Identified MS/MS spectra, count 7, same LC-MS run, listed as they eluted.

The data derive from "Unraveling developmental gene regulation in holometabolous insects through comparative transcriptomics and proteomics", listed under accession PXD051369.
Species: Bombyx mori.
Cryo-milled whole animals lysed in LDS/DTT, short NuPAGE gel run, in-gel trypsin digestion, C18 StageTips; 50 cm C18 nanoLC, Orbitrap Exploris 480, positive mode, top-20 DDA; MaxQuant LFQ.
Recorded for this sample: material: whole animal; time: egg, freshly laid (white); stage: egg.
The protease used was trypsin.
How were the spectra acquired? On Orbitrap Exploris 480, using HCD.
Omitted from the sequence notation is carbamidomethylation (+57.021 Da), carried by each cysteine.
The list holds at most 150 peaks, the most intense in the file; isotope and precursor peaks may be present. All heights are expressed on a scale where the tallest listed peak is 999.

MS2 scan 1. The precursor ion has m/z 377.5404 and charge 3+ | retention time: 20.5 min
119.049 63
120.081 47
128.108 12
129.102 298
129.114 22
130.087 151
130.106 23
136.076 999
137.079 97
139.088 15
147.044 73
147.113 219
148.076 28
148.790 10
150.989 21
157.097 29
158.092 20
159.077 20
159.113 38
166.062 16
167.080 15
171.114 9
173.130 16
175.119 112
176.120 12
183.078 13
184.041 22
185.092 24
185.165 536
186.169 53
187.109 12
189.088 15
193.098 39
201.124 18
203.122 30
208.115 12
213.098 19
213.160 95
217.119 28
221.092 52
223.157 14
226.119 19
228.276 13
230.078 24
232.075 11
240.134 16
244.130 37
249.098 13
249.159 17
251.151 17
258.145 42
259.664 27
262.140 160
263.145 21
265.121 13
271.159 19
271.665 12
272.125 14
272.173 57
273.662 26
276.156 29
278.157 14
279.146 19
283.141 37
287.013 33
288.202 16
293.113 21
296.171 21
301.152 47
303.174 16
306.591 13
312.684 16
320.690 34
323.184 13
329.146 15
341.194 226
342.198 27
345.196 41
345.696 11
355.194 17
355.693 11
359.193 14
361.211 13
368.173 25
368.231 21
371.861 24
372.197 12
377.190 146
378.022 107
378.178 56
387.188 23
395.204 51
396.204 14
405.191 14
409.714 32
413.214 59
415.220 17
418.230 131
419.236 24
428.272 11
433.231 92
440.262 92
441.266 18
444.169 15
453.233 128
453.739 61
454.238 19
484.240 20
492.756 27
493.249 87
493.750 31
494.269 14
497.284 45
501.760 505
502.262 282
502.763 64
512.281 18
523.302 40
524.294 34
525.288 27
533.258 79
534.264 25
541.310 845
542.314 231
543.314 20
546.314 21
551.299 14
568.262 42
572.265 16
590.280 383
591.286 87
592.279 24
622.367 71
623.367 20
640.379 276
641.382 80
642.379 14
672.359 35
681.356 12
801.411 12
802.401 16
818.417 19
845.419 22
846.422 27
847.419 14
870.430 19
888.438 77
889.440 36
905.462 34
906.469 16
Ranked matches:
- KPSEFNRPR [almost certain]
Modified residues: none; Calculated mass: 1129.5992 Da; Backbone bonds with an ion: 8 of 8; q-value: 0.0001
What each peak is: y1 at 175.119; y2 at 272.173; y3 at 428.272; y4^2 at 271.665; y5^2 at 345.196; y6^2 at 409.714; y7 at 905.462; y7^2 at 453.233; y8^2 at 501.760; b3^2 at 157.097; y1-NH3 at 158.092; y4-NH3 at 525.288; y5-NH3 at 672.359; y7-NH3 at 888.438; y8-H2O^2 at 492.756; y8-NH3^2 at 493.249; precursor-NH3^3 at 371.861; F immonium at 120.081; R immonium at 129.114; y1+i at 176.120; y5^2+i at 345.696; precursor-NH3^3+i at 372.197; y7^2+i at 453.739; y7^2+2i at 454.238; y8-NH3^2+i at 493.750; y8^2+i at 502.262; y8^2+2i at 502.763; y7-NH3+i at 889.440; y7+i at 906.469

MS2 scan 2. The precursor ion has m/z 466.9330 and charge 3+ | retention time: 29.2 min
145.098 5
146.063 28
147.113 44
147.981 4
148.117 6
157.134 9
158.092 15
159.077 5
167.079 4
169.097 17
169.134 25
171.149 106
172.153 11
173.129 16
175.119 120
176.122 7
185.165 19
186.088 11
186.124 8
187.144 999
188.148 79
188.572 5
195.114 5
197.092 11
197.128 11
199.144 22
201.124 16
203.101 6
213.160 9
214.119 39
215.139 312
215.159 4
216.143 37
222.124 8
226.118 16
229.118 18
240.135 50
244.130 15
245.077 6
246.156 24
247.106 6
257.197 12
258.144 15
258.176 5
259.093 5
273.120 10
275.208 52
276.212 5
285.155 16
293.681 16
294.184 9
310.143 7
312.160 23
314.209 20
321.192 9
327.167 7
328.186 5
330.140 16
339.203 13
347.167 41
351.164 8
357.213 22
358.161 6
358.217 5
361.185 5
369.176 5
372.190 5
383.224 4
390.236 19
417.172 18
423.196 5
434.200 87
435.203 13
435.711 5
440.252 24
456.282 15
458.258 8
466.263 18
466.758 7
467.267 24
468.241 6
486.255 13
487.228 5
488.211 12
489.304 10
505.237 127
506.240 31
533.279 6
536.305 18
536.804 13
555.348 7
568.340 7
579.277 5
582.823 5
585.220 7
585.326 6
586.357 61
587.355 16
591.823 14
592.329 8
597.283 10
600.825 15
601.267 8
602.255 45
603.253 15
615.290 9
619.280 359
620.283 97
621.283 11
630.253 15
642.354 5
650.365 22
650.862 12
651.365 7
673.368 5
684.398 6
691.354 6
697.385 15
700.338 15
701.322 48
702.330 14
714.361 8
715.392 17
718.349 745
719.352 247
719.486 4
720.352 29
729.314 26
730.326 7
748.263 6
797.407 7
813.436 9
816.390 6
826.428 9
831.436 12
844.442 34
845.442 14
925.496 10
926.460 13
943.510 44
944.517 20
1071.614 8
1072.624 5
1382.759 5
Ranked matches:
- VVEKVEEPVDKK [highly likely]
Modified residues: none; Calculated mass: 1397.7766 Da; Backbone bonds with an ion: 11 of 11; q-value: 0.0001
What each peak is: y1 at 147.113; y2 at 275.208; y3 at 390.236; y4 at 489.304; y5 at 586.357; y5^2 at 293.681; y6 at 715.392; y7 at 844.442; y8 at 943.510; y9 at 1071.614; y9^2 at 536.305; y10^2 at 600.825; y11^2 at 650.365; b2 at 199.144; b3 at 328.186; b4 at 456.282; b5 at 555.348; b6 at 684.398; b7 at 813.436; y2-H2O at 257.197; y5-H2O at 568.340; y6-H2O at 697.385; y7-H2O at 826.428; y8-H2O at 925.496; y10-H2O^2 at 591.823; a2 at 171.149; y1+i at 148.117; a2+i at 172.153; y2+i at 276.212; y5^2+i at 294.184; y9^2+i at 536.804; y5+i at 587.355; y10-H2O^2+i at 592.329; y11^2+i at 650.862; y11^2+2i at 651.365; y7+i at 845.442; y8+i at 944.517; y9+i at 1072.624

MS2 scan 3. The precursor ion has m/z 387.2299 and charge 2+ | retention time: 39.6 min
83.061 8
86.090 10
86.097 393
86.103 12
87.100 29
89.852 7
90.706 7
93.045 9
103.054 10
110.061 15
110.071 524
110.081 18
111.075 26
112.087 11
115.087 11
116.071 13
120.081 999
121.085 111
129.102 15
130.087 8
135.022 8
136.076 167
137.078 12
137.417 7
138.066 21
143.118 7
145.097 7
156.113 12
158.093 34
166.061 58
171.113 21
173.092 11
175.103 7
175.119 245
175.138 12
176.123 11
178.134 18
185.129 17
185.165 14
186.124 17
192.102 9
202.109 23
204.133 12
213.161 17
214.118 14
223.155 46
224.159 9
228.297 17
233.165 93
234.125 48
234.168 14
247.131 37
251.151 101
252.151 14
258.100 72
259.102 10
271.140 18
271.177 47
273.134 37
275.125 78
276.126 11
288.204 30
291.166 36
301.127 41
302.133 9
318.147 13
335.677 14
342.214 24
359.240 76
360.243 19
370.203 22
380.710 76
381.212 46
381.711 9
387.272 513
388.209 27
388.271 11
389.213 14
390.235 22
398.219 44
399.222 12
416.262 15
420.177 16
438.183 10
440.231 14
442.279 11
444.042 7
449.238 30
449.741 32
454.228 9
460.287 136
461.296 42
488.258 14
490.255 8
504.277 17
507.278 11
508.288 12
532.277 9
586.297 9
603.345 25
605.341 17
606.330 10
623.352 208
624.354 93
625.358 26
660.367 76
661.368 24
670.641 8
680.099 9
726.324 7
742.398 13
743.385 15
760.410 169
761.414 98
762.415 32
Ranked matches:
- IGVNVSGK [highly likely]
Modified residues: none; Calculated mass: 772.4443 Da; Backbone bonds with an ion: 6 of 7; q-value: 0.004
What each peak is: y2 at 204.133; y3 at 291.166; y4 at 390.235; y5 at 504.277; y6 at 603.345; y7 at 660.367; b2 at 171.113; y1-H2O at 129.102; y1-NH3 at 130.087; y2-H2O at 186.124; a2 at 143.118; L/I immonium at 86.097; L/I immonium+i at 87.100; y7+i at 661.368
Apparently also in the isolation window: FLHHYTALR, 3+, precursor 386.55. Ions: y1 at 175.119; y2 at 288.204; y3 at 359.240; b3 at 398.219; y4 at 460.287; y5 at 623.352; y6 at 760.410

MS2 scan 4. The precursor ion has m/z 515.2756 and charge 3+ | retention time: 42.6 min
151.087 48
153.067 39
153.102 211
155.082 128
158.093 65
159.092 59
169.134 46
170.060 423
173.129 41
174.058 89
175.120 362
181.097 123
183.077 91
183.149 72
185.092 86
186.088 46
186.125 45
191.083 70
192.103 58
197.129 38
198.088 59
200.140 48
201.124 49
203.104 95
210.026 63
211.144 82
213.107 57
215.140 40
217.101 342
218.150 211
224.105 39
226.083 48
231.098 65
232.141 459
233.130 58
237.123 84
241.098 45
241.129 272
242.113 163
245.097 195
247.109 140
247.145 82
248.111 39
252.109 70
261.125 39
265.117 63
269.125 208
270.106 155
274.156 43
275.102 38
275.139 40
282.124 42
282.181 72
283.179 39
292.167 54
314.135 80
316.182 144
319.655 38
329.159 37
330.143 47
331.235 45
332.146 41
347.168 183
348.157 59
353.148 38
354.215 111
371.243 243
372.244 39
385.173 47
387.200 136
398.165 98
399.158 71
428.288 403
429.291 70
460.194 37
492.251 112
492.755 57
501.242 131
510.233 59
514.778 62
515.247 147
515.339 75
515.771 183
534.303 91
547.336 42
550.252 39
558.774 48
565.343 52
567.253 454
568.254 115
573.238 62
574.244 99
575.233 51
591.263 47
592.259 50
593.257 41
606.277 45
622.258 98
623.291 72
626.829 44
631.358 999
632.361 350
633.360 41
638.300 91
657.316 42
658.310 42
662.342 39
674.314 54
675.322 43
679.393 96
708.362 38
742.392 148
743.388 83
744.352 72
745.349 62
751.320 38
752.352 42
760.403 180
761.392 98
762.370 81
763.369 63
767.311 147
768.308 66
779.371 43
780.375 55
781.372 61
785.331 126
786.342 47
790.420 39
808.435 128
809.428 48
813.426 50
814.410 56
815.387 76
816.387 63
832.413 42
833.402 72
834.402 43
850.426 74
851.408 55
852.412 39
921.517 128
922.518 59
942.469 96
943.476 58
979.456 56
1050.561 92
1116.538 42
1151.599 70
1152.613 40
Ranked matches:
- KYTTELENHPLAK [highly likely]
Modified residues: none; Calculated mass: 1542.8042 Da; Backbone bonds with an ion: 11 of 12; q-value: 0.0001
What each peak is: y2 at 218.150; y3 at 331.235; y4 at 428.288; y5 at 565.343; y5^2 at 283.179; y6 at 679.393; y7 at 808.435; y8 at 921.517; y9 at 1050.561; y10 at 1151.599; y11^2 at 626.829; y12^2 at 708.362; b2 at 292.167; b9 at 1116.538; b9^2 at 558.774; y2-H2O at 200.140; y2-NH3 at 201.124; y7-H2O at 790.420; b2-H2O at 274.156; b2-NH3 at 275.139; b5-NH3 at 606.277; b9-NH3^2 at 550.252; y4+i at 429.291; y8+i at 922.518

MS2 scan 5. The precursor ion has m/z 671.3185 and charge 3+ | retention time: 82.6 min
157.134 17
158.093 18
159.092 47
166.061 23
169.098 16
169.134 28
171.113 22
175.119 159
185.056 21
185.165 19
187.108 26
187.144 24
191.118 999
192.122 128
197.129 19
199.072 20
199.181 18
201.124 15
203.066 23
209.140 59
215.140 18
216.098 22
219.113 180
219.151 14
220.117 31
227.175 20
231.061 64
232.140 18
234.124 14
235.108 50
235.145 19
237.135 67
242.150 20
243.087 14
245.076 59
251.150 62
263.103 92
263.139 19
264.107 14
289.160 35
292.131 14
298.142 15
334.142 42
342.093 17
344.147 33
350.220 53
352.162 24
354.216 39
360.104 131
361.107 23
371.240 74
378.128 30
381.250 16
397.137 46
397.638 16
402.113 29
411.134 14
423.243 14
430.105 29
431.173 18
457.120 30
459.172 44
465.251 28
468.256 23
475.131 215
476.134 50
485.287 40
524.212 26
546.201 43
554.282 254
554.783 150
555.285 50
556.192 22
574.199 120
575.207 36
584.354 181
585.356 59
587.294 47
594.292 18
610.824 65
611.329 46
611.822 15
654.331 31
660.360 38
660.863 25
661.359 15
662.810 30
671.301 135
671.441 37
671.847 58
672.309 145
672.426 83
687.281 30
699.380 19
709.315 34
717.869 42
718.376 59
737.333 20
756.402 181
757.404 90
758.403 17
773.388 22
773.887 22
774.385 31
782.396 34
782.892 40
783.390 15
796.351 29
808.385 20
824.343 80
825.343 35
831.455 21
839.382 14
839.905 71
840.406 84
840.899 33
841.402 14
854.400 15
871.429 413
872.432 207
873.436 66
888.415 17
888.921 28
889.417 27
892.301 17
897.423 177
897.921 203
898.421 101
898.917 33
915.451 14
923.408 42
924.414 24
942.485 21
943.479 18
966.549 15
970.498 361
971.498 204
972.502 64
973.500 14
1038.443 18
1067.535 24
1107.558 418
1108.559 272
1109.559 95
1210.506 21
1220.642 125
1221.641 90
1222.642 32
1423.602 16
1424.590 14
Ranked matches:
- AFDDEDVIHVDGDVNPVR [almost certain]
Modified residues: none; Calculated mass: 2010.9283 Da; Backbone bonds with an ion: 15 of 17; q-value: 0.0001
What each peak is: y1 at 175.119; y3 at 371.240; y4 at 485.287; y5 at 584.354; y6 at 699.380; y7 at 756.402; y8 at 871.429; y9 at 970.498; y10 at 1107.558; y10^2 at 554.282; y11 at 1220.642; y11^2 at 610.824; y12^2 at 660.360; y13^2 at 717.869; y14^2 at 782.396; y15^2 at 839.905; y16^2 at 897.423; b2 at 219.113; b3 at 334.142; y1-NH3 at 158.093; y3-NH3 at 354.216; y4-NH3 at 468.256; y8-NH3 at 854.400; y14-H2O^2 at 773.388; y16-H2O^2 at 888.415; a2 at 191.118; int(PV-CO) at 169.134; int(PV) at 197.129; int(DD-CO) at 203.066; int(HV-CO) at 209.140; int(DD) at 231.061; int(FD-CO) at 235.108; int(HV) at 237.135; int(DE) at 245.076; int(IH) at 251.150; int(FD) at 263.103; int(DDE-H2O) at 342.093; int(EDV) at 344.147; int(VIH) at 350.220; int(HVD) at 352.162; int(DDE) at 360.104; int(FDD) at 378.128; int(DEDV) at 459.172; int(DDED) at 475.131; a2+i at 192.122; b2+i at 220.117; int(FD)+i at 264.107; int(DDE)+i at 361.107; int(DDED)+i at 476.134; y10^2+i at 554.783; y10^2+2i at 555.285; y5+i at 585.356; y11^2+i at 611.329; y12^2+i at 660.863; y12^2+2i at 661.359; y13^2+i at 718.376; y7+i at 757.404; y7+2i at 758.403; y14-H2O^2+i at 773.887; y14-H2O^2+2i at 774.385; y14^2+i at 782.892; y14^2+2i at 783.390; y15^2+i at 840.406; y8+i at 872.432; y8+2i at 873.436; y16-H2O^2+i at 888.921; y16-H2O^2+2i at 889.417; y16^2+i at 897.921; y16^2+2i at 898.421; y16^2+3i at 898.917; y9+i at 971.498; y9+2i at 972.502; y9+3i at 973.500; y10+i at 1108.559; y10+2i at 1109.559; y11+i at 1221.641; y11+2i at 1222.642

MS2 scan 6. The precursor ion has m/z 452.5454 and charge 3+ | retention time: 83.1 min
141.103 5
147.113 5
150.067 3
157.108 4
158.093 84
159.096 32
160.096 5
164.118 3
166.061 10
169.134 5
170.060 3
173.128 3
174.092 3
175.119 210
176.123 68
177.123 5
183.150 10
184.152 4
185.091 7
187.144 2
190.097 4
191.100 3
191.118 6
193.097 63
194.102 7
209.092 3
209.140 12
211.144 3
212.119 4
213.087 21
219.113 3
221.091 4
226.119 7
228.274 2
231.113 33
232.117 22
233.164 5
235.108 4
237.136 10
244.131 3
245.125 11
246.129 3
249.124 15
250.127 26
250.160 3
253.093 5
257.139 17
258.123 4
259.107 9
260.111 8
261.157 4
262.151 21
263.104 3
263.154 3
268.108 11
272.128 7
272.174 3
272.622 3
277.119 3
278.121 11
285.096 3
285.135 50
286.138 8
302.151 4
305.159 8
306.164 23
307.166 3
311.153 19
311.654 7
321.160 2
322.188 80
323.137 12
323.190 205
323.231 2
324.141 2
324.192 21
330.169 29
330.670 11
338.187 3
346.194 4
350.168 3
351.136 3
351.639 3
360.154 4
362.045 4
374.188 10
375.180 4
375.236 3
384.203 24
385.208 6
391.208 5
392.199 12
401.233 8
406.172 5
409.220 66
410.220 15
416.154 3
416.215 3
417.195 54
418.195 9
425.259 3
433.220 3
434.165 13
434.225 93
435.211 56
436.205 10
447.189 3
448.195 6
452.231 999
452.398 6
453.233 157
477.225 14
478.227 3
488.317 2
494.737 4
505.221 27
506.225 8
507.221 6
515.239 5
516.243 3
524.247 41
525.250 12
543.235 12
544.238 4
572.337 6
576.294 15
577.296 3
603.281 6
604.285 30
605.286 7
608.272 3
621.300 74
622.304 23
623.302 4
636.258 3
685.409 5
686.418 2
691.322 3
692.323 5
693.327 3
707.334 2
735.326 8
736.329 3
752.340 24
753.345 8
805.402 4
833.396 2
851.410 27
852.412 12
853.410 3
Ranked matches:
- GYFHVMPDFSR [almost certain]
Modified residues: none; Calculated mass: 1354.6128 Da; Backbone bonds with an ion: 9 of 10; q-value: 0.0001
What each peak is: y1 at 175.119; y2 at 262.151; y3 at 409.220; y4 at 524.247; y5 at 621.300; y5^2 at 311.153; y6 at 752.340; y7 at 851.410; y8^2 at 494.737; b2 at 221.091; b4 at 505.221; b5 at 604.285; b6 at 735.326; y1-H2O at 157.108; y1-NH3 at 158.093; y2-NH3 at 245.125; y3-H2O at 391.208; y4-NH3 at 507.221; y5-H2O^2 at 302.151; y7-H2O at 833.396; a2 at 193.097; a4 at 477.225; a5 at 576.294; a6 at 707.334; int(PD-CO) at 185.091; int(HV-CO) at 209.140; int(PD) at 213.087; int(FS) at 235.108; int(HV) at 237.136; int(FH-CO) at 257.139; int(DF) at 263.104; int(FH) at 285.135; int(PDF) at 360.154; int(FHV) at 384.203; int(PDFS) at 447.189; int(YFH) at 448.195; y1+i at 176.123; a2+i at 194.102; y2-NH3+i at 246.129; y2+i at 263.154; int(FH)+i at 286.138; y5^2+i at 311.654; int(FHV)+i at 385.208; y3+i at 410.220; a4+i at 478.227; b4+i at 506.225; y4+i at 525.250; a5+i at 577.296; b5+i at 605.286; y5+i at 622.304; y5+2i at 623.302; b6+i at 736.329; y6+i at 753.345; y7+i at 852.412; y7+2i at 853.410

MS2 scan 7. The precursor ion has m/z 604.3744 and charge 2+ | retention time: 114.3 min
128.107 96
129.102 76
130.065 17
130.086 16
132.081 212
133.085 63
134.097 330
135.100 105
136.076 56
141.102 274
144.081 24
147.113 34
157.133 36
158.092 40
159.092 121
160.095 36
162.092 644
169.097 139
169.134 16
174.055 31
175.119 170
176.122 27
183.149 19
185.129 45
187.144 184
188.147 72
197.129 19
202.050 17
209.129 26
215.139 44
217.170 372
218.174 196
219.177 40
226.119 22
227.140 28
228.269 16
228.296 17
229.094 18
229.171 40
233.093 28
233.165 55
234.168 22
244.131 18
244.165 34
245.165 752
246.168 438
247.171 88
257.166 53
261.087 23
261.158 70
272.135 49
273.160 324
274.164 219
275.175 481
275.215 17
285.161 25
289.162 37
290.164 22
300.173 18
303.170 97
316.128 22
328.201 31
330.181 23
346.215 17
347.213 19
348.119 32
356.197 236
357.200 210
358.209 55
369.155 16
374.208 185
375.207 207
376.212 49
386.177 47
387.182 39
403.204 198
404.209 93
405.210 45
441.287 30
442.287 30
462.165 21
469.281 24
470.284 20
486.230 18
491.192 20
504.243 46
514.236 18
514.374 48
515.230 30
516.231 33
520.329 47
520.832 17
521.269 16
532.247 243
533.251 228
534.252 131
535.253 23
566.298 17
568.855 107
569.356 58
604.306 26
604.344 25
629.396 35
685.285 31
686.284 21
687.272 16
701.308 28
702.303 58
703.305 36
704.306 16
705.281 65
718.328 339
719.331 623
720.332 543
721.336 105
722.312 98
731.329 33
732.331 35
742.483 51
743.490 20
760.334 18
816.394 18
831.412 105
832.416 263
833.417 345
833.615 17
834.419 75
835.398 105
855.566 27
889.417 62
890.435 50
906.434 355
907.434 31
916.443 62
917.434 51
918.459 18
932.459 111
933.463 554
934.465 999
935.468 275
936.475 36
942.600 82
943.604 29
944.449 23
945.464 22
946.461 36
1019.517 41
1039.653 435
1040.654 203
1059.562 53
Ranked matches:
- APPSLLDLLLR [highly likely]
Modified residues: none; Calculated mass: 1206.7336 Da; Backbone bonds with an ion: 8 of 10; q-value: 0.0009
What each peak is: y1 at 175.119; y4 at 514.374; y5 at 629.396; y6 at 742.483; y7 at 855.566; y8 at 942.600; y9 at 1039.653; y9^2 at 520.329; y10^2 at 568.855; b2 at 169.097; y1-NH3 at 158.092; a2 at 141.102; y1+i at 176.122; y9^2+i at 520.832; y10^2+i at 569.356; y6+i at 743.490; y8+i at 943.604; y9+i at 1040.654